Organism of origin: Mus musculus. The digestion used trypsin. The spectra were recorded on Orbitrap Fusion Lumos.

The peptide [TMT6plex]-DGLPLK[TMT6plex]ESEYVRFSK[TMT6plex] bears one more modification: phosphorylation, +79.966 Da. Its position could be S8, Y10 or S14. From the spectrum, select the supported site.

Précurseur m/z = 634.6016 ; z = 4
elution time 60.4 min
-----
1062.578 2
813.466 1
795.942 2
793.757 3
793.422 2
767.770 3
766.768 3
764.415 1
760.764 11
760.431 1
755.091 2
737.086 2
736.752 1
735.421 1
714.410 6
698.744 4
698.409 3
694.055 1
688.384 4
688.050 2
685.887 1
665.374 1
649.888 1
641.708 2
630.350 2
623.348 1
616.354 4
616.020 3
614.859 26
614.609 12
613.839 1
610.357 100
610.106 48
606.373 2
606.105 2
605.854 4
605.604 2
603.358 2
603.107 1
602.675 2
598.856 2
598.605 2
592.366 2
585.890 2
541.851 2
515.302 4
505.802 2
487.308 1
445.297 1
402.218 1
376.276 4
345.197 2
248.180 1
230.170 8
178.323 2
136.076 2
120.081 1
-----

Result: site S14, [TMT6plex]-DGLPLK[TMT6plex]ESEYVRFS[Phospho]K[TMT6plex]. Ion(s) b12^3 at 616.020 and b10^2 at 795.942: match for S14, no match for Y10. The modification must be on S14, not on S8, to fit b12^3 at 616.020, b9^2 at 714.410 and b10^2 at 795.942.

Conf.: very strong, 99%
Annotation: 120.081: imm(F); 136.076: imm(Y); 230.170: tag ion; 345.197: b1; 376.276: y1; 402.218: b2; 445.297: y2-98; 487.308: a3; 505.802: y6-98^2; 515.302: b3; 541.851: b6^2; 592.366: y3-98; 606.373: b7^2; 610.106: parent-98^4; 610.357: parent-98^4 iso1; 613.839: y8-98^2; 616.020: b12^3; 616.354: b12^3 iso1; 630.350: parent-17^4; 649.888: b8^2; 714.410: b9^2; 795.942: b10^2